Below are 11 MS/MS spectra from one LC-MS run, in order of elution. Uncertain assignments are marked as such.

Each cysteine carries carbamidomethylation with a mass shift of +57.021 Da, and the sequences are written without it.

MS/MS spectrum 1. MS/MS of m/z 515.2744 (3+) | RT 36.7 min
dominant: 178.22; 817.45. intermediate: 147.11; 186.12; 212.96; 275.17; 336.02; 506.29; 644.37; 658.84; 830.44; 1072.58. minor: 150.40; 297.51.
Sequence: LTEQK(+114.04)GEQQIQK
Est. probability: 90%
Cleavages seen: 5 of 11; Protein's organism: Homo sapiens; Residues the ladder does not order: L1-Q4, G6-E7, Q8-I10
Peak labels:
147.11	y(1)
275.17	y(2)
644.37	y(5)
830.44	y(7)
1072.58	y(8)

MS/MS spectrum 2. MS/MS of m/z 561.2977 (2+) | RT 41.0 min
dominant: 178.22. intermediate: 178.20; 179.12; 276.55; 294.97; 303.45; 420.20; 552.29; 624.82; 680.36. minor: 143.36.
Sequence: QAK(+114.04)FIMNR
Est. probability: 90%
Cleavages seen: 2 of 7; Protein's organism: Homo sapiens; Residues the ladder does not order: Q1-K3, F4-I5, M6-R8
Peak labels:
420.20	y(3)
680.36	y(5)
552.29	p-H2O 2+

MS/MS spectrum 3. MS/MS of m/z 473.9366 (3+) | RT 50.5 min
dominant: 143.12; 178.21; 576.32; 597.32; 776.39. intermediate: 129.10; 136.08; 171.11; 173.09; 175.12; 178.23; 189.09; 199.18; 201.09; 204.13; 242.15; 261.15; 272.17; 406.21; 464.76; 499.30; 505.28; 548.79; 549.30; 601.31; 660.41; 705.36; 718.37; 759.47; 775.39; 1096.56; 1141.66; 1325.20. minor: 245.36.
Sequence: ILPPEK(+114.04)EGGLPR
Est. probability: 90%
Cleavages seen: 5 of 11; Residues the ladder does not order: P4-E7, G8-L10
Peak labels:
175.12	y(1)
272.17	y(2)
499.30	y(5)
1096.56	y(9)
548.79	y(9) 2+
597.32	y(10) 2+
199.18	a(2)

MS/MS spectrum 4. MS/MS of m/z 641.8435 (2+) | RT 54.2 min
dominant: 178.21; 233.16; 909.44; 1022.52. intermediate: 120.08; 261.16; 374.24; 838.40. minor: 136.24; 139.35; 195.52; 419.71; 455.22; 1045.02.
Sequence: FLYK(+114.04)GEGLNK
Est. probability: 45%
Other possibilities: FLYKGEGLNK(+114.04) (45%)
These differ only in where the modification sits.
Peak labels for the first candidate:
374.24	y(3)
261.16	b(2)
909.44	b(7)
455.22	b(7) 2+
1022.52	b(8)
233.16	a(2)
120.08	imm. F

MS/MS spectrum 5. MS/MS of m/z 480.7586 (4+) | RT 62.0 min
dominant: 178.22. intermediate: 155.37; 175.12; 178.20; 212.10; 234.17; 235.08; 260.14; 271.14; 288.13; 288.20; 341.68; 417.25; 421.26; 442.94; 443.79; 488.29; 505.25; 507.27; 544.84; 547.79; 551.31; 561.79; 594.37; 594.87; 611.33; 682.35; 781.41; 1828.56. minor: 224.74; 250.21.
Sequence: AK(+114.04)GAMGLEHIVPNAELR
Est. probability: 90%
Cleavages seen: 7 of 16; Protein's organism: Homo sapiens; Residues the ladder does not order: A1-H9, P12-N13
Peak labels:
175.12	y(1)
288.20	y(2)
417.25	y(3)
488.29	y(4)
505.25	b(9) 2+
561.79	b(10) 2+
611.33	b(11) 2+
682.35	y(6)-NH3
341.68	y(6)-NH3 2+
781.41	y(7)-NH3

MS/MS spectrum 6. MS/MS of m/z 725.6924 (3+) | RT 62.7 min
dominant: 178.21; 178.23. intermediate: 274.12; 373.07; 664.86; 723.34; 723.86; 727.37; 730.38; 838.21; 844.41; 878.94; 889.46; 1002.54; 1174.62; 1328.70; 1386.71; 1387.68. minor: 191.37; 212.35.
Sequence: LCASGAGATPDTAIEEIK(+114.04)EK
Est. probability: 85%
Cleavages seen: 5 of 19; Protein's organism: Homo sapiens; Residues the ladder does not order: L1-C2, A3-T9, P10-D11, T12-A13, E15-K20
Peak labels:
889.46	y(6)
1002.54	y(7)
1174.62	y(9)
1386.71	y(11)
274.12	b(2)

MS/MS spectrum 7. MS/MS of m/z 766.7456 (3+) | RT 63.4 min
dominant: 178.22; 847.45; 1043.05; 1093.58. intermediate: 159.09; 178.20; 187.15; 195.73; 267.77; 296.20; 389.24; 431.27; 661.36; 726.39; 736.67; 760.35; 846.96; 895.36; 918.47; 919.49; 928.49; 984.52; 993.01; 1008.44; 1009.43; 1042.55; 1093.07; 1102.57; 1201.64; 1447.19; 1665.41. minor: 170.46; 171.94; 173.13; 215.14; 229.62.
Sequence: ITVEYLQHIVEQK(+114.04)NGKER
Est. probability: 50%
Other possibilities: ITVEYLQHIVEQKNGK(+114.04)ER (45%)
These differ only in where the modification sits.
Protein's organism: Homo sapiens
Peak labels for the first candidate:
1102.57	y(8)
1201.64	y(9)
726.39	y(11) 2+
846.96	y(13) 2+
928.49	y(14) 2+
993.01	y(15) 2+
1042.55	y(16) 2+
1093.07	y(17) 2+
215.14	b(2)
847.45	b(7)
984.52	b(8)
919.49	y(14)-H2O 2+
296.20	b(3)-H2O
187.15	a(2)
1043.05	y(16) 2+ iso1

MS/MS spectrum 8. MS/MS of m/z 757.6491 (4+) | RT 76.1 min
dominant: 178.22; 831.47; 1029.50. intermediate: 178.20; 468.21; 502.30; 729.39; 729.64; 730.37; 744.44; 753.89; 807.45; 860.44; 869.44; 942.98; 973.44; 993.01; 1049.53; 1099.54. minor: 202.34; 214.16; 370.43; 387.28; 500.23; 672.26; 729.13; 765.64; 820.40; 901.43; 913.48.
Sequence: SGVEKDLDEVLQTHSVFVNVSK(+114.04)GQVAK
Est. probability: 90%
Cleavages seen: 8 of 26; Protein's organism: Homo sapiens; Residues the ladder does not order: S1-E9, V10-T13, H14-V16, V18-N19, G23-K27
Peak labels:
502.30	y(5)
744.44	y(6)
831.47	y(7)
807.45	y(14) 2+
973.44	b(9)
869.44	b(16) 2+
942.98	b(17) 2+
1049.53	b(19) 2+
913.48	y(16)-NH3 2+
860.44	b(16)-H2O 2+

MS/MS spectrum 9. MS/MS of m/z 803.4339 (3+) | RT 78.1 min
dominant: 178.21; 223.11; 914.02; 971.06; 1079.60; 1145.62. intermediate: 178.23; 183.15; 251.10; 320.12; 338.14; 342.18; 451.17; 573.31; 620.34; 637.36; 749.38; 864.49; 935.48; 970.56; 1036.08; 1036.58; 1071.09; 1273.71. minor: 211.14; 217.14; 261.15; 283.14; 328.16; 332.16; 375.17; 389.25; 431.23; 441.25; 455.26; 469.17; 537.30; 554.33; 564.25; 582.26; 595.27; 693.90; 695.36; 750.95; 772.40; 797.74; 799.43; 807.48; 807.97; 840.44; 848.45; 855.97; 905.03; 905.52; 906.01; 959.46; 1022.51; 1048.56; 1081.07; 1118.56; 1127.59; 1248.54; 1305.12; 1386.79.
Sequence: SYSMIVNNLLKPISVEGSSK(+114.04)K
Est. probability: 95%
Other possibilities: SYSMIVNNLLKPISVEGSSKK(+114.04) (5%)
These differ only in where the modification sits.
Cleavages seen: 14 of 20; Protein's organism: Homo sapiens; Residues the ladder does not order: S1-Y2, N7-L9, G17-S19, K20-K21
Peak labels for the first candidate:
389.25	y(2)
620.34	y(5)
749.38	y(6)
848.45	y(7)
935.48	y(8)
1048.56	y(9)
1145.62	y(10)
573.31	y(10) 2+
1273.71	y(11)
637.36	y(11) 2+
1386.79	y(12)
693.90	y(12) 2+
864.49	y(15) 2+
914.02	y(16) 2+
970.56	y(17) 2+
1036.08	y(18) 2+
1079.60	y(19) 2+
251.10	b(2)
338.14	b(3)
469.17	b(4)
582.26	b(5)
1022.51	b(9)
1127.59	y(10)-H2O
855.97	y(15)-NH3 2+
905.52	y(16)-NH3 2+
1071.09	y(19)-NH3 2+
320.12	b(3)-H2O
451.17	b(4)-H2O
564.25	b(5)-H2O
1118.56	b(10)-NH3
223.11	a(2)
183.15	internal PI-CO
211.14	internal PI
328.16	internal VNN
332.16	internal SMI
342.18	internal NNL
431.23	internal SMIV
441.25	internal IVNN
455.26	internal NNLL
971.06	y(17) 2+ iso1
1036.58	y(18) 2+ iso1

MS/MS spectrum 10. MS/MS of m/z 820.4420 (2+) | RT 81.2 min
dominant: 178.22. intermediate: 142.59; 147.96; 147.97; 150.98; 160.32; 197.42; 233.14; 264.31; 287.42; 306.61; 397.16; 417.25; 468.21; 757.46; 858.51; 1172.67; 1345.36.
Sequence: (-17.03)-QNLESNLTNLIK(+114.04)R
Est. probability: 90%
Cleavages seen: 4 of 12; Protein's organism: Homo sapiens; Residues the ladder does not order: Q1-E4, S5-L7, N9-I11, K12-R13
Peak labels:
417.25	y(2)
757.46	y(5)
858.51	y(6)
1172.67	y(9)
468.21	b(4)

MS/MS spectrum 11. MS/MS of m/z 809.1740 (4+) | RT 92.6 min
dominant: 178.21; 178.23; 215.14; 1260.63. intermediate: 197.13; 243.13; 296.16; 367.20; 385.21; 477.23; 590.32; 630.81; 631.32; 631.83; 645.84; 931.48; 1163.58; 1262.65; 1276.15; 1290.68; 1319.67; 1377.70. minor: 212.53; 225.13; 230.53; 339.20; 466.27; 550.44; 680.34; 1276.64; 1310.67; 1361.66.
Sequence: EIAAVISPELEHLDK(+114.04)TLPTMNNLISQDK
Est. probability: 90%
Cleavages seen: 7 of 27; Protein's organism: Homo sapiens; Residues the ladder does not order: E1-I2, V5-L17, T19-M20, N21-L23, S25-K28
Peak labels:
477.23	y(4)
590.32	y(5)
931.48	y(8)
1163.58	y(10)
1260.63	y(11)
243.13	b(2)
385.21	b(4)
225.13	b(2)-H2O
296.16	b(3)-H2O
367.20	b(4)-H2O
466.27	b(5)-H2O
215.14	a(2)

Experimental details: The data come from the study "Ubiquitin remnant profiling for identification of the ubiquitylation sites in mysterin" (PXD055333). The sample was taken from Homo sapiens. Sample details: strain: HEK293T; material: cells; genotype: mysterin ATPase mutant (K2426A/K2775A) overexpression; extract: K-ε-GG ubiquitin remnant peptide enrichment. Proteolytic enzyme: trypsin. Fragmentation was carried out by HCD, with Orbitrap Fusion Lumos as the instrument.